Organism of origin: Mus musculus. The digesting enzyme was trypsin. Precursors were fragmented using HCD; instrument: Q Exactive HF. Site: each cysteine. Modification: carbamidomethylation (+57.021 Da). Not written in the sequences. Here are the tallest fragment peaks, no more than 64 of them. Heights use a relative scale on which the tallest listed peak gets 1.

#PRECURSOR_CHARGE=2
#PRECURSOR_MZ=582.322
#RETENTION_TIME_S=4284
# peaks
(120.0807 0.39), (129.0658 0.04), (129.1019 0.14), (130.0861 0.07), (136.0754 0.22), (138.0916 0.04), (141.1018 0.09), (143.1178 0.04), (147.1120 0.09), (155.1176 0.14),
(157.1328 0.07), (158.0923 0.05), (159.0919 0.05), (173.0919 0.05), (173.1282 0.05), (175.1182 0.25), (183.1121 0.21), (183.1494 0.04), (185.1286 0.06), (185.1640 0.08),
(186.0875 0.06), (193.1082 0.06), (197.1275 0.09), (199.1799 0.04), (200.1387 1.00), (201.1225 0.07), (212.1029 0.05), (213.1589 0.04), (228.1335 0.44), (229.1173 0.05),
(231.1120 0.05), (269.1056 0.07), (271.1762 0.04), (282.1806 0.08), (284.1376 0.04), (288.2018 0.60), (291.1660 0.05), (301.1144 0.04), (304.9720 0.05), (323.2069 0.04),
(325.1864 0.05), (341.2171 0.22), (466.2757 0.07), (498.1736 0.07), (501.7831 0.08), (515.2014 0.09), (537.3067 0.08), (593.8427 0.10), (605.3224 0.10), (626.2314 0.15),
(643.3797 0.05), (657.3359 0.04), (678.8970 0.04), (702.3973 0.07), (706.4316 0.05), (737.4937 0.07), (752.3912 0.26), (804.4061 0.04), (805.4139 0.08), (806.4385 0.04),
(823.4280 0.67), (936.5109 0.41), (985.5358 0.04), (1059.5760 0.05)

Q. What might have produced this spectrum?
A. NLIAFTTDLR
Conf.: 0.99

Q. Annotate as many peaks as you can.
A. y_1 175.12; y_2 288.20; y_5 605.32; y_6 752.39; y_7 823.43; y_8 936.51; b_2 228.13; b_3 341.22; y_1-NH3 158.09; y_2-NH3 271.18; y_7-H2O 805.41; b_3-H2O 323.21; a_2 200.14; int IA-CO 157.13; int IA 185.13; int DL-CO 201.12; int DL 229.12; F immonium 120.08

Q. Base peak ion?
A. m/z 200.1387 = a_2; the first 2 residues (NL), charge 1+, minus CO.